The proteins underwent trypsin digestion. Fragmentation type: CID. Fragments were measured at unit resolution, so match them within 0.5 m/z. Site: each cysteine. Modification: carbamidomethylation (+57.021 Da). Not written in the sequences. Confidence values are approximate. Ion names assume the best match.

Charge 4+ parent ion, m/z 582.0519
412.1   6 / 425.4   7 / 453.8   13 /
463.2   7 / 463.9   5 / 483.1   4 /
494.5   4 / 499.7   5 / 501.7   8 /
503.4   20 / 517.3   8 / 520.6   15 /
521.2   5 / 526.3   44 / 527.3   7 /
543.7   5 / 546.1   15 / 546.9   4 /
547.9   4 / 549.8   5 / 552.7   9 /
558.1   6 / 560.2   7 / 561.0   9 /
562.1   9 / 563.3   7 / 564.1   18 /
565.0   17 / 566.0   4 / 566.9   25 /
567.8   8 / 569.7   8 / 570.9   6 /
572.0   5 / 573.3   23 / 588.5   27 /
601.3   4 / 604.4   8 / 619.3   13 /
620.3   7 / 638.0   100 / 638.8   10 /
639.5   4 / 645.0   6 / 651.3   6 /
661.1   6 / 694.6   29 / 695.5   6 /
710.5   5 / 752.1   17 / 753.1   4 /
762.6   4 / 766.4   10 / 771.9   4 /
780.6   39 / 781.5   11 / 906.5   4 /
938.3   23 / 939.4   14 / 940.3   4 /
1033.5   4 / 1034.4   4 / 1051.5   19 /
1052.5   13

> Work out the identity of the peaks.
- y6, 762.6
- y8, 906.5
- y8^2+, 453.8
- y9^2+, 503.4
- y11^2+, 588.5
- y12^2+, 638.0
- y13^2+, 694.6
- y14^2+, 752.1
- y15^2+, 780.6
- b5, 619.3
- b6, 766.4
- b8, 938.3
- b9, 1051.5
- b9^2+, 526.3
- b9-H2O, 1033.5
- b10-H2O^2+, 566.9
- b5 13C, 620.3
- b8 13C, 939.4
- b9 13C, 1052.5

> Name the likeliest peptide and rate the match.
QFVEDFGDLVGLVGSLDLHHK
Probability: 99%

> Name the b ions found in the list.
b5, b6, b8 and b9.

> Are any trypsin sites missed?
No missed sites.

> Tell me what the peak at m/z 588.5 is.
The peak at m/z 588.5 is the ion y11^2+, which here means the last 11 residues (GLVGSLDLHHK), charge 2+.